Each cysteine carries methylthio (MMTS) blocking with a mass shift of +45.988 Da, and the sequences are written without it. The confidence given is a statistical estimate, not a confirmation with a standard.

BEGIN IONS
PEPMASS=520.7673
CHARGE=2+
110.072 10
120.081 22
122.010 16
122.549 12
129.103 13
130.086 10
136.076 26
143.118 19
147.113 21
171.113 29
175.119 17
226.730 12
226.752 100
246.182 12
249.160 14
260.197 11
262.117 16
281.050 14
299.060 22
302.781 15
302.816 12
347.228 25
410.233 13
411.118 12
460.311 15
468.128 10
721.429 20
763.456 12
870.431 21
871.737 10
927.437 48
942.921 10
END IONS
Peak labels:
Imm-F	120.081
y(1)-H2O	129.103
y(1)-NH3	130.086
a(2)	143.118
y(1)	147.113
b(2)	171.113
y(2)	246.182
y(3)	347.228
int(CFN)	411.118
y(4)	460.311
y(6)	721.429
y(7)	870.431
y(8)	927.437
Putative peptide: LGCFNLTVK
Match probability: 0.99
PTMs: only the fixed ones
Molecular formula: C46H77N11O12S2
Cleavages seen: 7 of 8
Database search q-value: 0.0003
Protein match: Histone deacetylase 2 (HDAC2, Q92769)
Protein positions: 272-280
Protein's organism: Homo sapiens

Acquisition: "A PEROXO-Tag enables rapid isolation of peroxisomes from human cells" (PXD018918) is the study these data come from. Source organism: Homo sapiens. Recorded for this sample: strain: HEK293T; material: whole-cell lysate; extract: none (whole-cell digest); pool: Control-PEROXO and HA-PEROXO cells combined, high pH fractionated. Enzyme used for proteolysis: trypsin. Analysis was carried out on Q Exactive HF-X.